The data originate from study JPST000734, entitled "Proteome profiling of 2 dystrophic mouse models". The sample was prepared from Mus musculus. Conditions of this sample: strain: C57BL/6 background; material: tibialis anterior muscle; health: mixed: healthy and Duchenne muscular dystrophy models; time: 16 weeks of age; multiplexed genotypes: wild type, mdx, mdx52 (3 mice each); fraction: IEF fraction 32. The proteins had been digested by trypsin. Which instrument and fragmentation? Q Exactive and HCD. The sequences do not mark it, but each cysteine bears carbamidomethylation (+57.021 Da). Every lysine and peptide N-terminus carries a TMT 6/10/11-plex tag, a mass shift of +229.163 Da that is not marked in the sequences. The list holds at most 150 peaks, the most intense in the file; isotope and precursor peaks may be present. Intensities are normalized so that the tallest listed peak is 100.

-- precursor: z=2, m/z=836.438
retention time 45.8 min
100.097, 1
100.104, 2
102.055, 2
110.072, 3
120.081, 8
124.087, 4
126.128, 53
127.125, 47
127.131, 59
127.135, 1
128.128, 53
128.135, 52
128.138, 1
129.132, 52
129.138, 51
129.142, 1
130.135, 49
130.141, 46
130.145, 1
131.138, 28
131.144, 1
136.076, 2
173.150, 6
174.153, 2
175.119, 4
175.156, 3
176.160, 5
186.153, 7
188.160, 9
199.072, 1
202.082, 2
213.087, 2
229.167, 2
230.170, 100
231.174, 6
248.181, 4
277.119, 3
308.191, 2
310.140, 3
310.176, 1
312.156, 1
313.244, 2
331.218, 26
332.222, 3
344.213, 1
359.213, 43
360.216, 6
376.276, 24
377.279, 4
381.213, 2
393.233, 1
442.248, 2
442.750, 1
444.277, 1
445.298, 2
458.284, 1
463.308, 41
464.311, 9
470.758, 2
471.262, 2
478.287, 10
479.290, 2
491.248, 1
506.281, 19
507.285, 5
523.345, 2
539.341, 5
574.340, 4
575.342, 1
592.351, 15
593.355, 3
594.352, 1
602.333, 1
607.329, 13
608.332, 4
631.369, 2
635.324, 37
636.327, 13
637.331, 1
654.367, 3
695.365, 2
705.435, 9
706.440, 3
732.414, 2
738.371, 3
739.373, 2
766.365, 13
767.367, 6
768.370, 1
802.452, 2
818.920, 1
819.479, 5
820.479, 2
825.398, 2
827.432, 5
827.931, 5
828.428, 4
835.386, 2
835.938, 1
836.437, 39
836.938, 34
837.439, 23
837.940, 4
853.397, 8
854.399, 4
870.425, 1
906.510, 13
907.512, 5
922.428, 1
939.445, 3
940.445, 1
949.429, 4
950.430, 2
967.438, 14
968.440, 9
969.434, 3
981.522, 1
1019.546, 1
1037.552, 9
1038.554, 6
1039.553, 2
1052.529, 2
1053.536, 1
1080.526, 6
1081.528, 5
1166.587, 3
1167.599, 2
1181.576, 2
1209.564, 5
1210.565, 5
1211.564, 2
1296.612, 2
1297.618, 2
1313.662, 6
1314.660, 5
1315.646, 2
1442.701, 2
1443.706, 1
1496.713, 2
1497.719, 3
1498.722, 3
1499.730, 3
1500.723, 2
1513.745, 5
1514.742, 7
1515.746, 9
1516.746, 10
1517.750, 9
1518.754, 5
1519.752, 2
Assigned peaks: 376.276 is y1 +K; 463.308 is y2 +S; 592.351 is y3 +Q(deam); 705.435 is y4 +L; 819.479 is y5 +N; 906.510 is y6 +S; 1037.552 is y7 +M; 1166.587 is y8 +E; 1313.662 is y9 +F; 359.213 is b1 +E; 506.281 is b2 +F; 635.324 is b3 +E; 766.365 is b4 +M; 853.397 is b5 +S; 967.438 is b6 +N; 1080.526 is b7 +L; 1209.564 is b8 +Q(deam); 445.298 is y2-H2O; 574.340 is y3-H2O; 802.452 is y5-NH3; 1019.546 is y7-H2O; 949.429 is b6-H2O; 331.218 is a1; 478.287 is a2; 607.329 is a3; 738.371 is a4; 825.398 is a5; 939.445 is a6; 1052.529 is a7; 1181.576 is a8; 827.432 is p-H2O++; 836.437 is p++; 202.082 is int(SN); 277.119 is int(FE); 102.055 is Imm-E; 120.081 is Imm-F; 230.170 is cleaved tag; 126.128 is reporter; 127.125 is reporter; 127.131 is reporter; 127.135 is reporter; 128.128 is reporter; 128.135 is reporter; 128.138 is reporter; 129.132 is reporter; 129.138 is reporter; 129.142 is reporter; 130.135 is reporter; 130.141 is reporter; 130.145 is reporter; 131.138 is reporter; 131.144 is reporter; 231.174 is cleaved tag iso1; 332.222 is a1 iso1; 360.216 is b1 iso1; 377.279 is y1 iso1; 464.311 is y2 iso1; 479.290 is a2 iso1; 507.285 is b2 iso1; 575.342 is y3-H2O iso1; 593.355 is y3 iso1; 594.352 is y3 iso2; 608.332 is a3 iso1; 636.327 is b3 iso1; 637.331 is b3 iso2; 706.440 is y4 iso1; 739.373 is a4 iso1; 767.367 is b4 iso1; 768.370 is b4 iso2; 820.479 is y5 iso1; 827.931 is p-H2O++ iso1; 828.428 is p-H2O++ iso2; 836.938 is p++ iso1; 837.439 is p++ iso2; 837.940 is p++ iso3; 854.399 is b5 iso1; 907.512 is y6 iso1; 940.445 is a6 iso1; 950.430 is b6-H2O iso1; 968.440 is b6 iso1; 1038.554 is y7 iso1; 1039.553 is y7 iso2; 1053.536 is a7 iso1; 1081.528 is b7 iso1; 1167.599 is y8 iso1; 1210.565 is b8 iso1; 1211.564 is b8 iso2; 1314.660 is y9 iso1
Plausible peptides:
#1 EFEMSNLQ(deam)SK (confident)
Monoisotopic mass: 1670.8591 Da
Explained intensity: 87%
Observed mass: 1670.861 Da
Residues whose order the peaks leave open: none